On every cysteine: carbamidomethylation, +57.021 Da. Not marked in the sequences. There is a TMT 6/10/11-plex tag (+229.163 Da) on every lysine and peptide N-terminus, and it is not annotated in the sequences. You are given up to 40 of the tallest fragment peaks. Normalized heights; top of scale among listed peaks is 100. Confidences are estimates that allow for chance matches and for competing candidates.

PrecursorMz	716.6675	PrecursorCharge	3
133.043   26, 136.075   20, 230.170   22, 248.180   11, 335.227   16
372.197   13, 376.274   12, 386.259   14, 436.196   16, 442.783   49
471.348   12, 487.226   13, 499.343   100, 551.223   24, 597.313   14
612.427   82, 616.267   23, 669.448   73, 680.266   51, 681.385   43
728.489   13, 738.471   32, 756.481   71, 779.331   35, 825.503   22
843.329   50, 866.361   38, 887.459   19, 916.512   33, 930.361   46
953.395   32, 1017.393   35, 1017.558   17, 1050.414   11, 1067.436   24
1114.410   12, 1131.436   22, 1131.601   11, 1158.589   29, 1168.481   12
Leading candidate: VGLIGSCTNSSYEDM[Oxidation]NR - high
Mods: oxidation on M15
Molecular formula: C84[13C]4H143N24[15N]O33S2
Precursor error: -0.9 ppm
Explained intensity: 81%
Organism: Chaetomium thermophilum
Neutral mass: 2146.981 Da
Order not fixed by the main ion series: V1-G2, M15-R17
Peaks accounted for: 436.196 y3, 551.223 y4, 680.266 y5, 843.329 y6, 930.361 y7, 1017.393 y8, 1131.436 y9, 386.259 b2, 499.343 b3, 612.427 b4, 669.448 b5, 756.481 b6, 916.512 b7, 1017.558 b8, 1131.601 b9, 372.197 y3-CH4SO, 487.226 y4-CH4SO, 616.267 y5-CH4SO, 779.331 y6-CH4SO, 866.361 y7-CH4SO, 953.395 y8-CH4SO, 1067.436 y9-CH4SO, 1114.410 y9-NH3, 1168.481 y10-CH4SO, 738.471 b6-H2O, 471.348 a3, 728.489 a6, 133.043 immonium C(cam), 136.075 immonium Y, 230.170 tag ion

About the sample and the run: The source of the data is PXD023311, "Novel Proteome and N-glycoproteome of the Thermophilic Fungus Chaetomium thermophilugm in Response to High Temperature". Source organism: Thermochaetoides thermophila. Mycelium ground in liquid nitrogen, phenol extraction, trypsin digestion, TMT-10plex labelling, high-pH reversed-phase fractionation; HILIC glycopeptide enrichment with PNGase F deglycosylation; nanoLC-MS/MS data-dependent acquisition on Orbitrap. Cleavage enzyme: trypsin. MS instrument: Q Exactive Plus | fragmentation: HCD.